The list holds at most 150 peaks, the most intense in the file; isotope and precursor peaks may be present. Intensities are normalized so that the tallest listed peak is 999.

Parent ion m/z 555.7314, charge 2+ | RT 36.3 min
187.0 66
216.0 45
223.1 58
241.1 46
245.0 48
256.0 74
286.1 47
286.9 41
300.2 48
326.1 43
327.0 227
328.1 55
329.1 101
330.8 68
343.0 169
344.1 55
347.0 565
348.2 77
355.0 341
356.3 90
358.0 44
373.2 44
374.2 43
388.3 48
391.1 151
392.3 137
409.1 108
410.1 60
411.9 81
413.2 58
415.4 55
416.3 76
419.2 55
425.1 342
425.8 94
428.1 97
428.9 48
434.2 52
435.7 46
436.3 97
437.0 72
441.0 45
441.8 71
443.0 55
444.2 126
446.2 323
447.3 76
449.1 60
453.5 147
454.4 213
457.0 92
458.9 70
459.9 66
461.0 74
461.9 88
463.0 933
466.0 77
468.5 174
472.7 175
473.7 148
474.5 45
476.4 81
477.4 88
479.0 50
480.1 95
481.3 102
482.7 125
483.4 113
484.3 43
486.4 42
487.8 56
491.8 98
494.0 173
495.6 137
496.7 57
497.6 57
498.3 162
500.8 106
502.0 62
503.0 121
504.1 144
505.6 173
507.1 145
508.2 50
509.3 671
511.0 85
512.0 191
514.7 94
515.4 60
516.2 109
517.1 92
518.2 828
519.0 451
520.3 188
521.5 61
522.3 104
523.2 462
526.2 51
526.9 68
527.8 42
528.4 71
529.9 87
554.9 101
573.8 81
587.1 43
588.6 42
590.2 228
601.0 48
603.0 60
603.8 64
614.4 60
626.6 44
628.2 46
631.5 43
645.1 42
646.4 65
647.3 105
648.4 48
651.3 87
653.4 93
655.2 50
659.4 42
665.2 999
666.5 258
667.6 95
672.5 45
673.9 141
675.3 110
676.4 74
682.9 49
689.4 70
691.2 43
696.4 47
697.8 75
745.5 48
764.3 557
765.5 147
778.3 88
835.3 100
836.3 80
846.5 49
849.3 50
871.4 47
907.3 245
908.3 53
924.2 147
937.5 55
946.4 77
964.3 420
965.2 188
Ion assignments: 187.0 b2, 329.1 b3-H2O, 347.0 b3, 428.1 b4-H2O, 446.2 b4, 447.3 b4 M+1, 463.0 y8 2+, 498.3 y9 2+, 518.2 b9 2+, 647.3 y6-H2O or a6, 665.2 y6, 675.3 b6, 764.3 y7, 765.5 y7 M+1, 835.3 b7, 924.2 y8, 946.4 b8-H2O, 964.3 b8, 965.2 b8 M+1
Peptide candidates: {"DAC(cam)VKTC(cam)EAG": 0.99}
Chemical formula: C42H71N13O18S2
Calculated monoisotopic mass: 1109.4481 Da
Mass error: +0.1 ppm
Taxon: Schizosaccharomyces pombe
Cleavage: one end was not made by the enzyme
Residues the ladder does not order: K5-T6

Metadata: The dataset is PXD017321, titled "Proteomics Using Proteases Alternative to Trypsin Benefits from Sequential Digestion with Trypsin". The sample comes from Schizosaccharomyces pombe OY26. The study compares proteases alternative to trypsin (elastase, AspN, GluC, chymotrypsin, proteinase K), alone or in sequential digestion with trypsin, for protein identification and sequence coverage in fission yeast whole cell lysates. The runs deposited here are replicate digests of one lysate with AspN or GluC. Enzymatic digestion was performed using Asp-N. The peptide ions were fragmented by CID; the mass spectrometer was LTQ Orbitrap Elite. MS2 resolution: low (0.5 m/z tolerance).